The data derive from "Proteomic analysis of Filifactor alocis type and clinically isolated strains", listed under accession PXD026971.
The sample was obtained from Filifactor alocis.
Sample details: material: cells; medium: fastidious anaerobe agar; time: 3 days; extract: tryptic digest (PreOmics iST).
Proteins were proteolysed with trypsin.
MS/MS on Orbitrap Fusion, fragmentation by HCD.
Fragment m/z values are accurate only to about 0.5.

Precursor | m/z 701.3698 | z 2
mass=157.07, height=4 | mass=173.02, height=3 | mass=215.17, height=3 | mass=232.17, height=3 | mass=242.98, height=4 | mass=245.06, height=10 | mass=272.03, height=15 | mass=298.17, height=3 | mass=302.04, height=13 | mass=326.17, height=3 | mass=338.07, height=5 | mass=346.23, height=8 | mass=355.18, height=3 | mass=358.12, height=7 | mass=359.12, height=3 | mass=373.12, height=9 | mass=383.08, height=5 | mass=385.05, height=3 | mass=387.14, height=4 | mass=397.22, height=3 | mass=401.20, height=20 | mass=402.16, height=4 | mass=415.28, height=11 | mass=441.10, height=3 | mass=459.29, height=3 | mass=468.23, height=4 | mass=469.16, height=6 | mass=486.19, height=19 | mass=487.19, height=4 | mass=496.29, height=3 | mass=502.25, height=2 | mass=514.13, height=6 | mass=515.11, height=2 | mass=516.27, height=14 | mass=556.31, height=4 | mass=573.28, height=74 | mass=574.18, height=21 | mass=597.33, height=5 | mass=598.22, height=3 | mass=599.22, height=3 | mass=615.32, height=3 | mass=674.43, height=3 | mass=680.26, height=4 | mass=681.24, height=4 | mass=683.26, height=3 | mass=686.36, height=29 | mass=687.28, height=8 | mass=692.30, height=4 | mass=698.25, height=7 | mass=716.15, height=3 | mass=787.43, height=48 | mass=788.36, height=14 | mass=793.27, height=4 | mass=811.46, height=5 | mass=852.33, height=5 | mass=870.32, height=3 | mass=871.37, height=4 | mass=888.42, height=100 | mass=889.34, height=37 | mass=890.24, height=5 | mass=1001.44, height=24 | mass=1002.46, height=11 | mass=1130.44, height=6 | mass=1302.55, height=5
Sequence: VGDEITTIGGINGR [very high, 99%]
Mass error: -0.6 ppm
Bonds covered: 11 of 13
Stretches of unproven order: G2-D3, G13-R14
Annotated peaks:
y9+: 888.42
y6+: 573.28
y8+: 787.43
y9+ M+1: 889.34
y7+: 686.36
y10+: 1001.44
y6+ M+1: 574.18
b4+: 401.20
a5+: 486.19
b3+: 272.03
y5+: 516.27
y8+ M+1: 788.36
y10+ M+1: 1002.46
a4+: 373.12
y3+: 346.23
y7+ M+1: 687.28
b7-H2O+: 698.25
y11+: 1130.44
b5+: 514.13
b4-H2O+: 383.08
b8-H2O+: 811.46
y13+: 1302.55
b6-H2O+: 597.33
y9-NH3+: 871.37
b4+ M+1: 402.16
y6-NH3+: 556.31
prec-H2O++: 692.30
y4+: 459.29
y9-H2O+: 870.32
b5-H2O+: 496.29
y2+: 232.17
y2-NH3+: 215.17
b7+: 716.15
b6+: 615.32
b5+ M+1: 515.11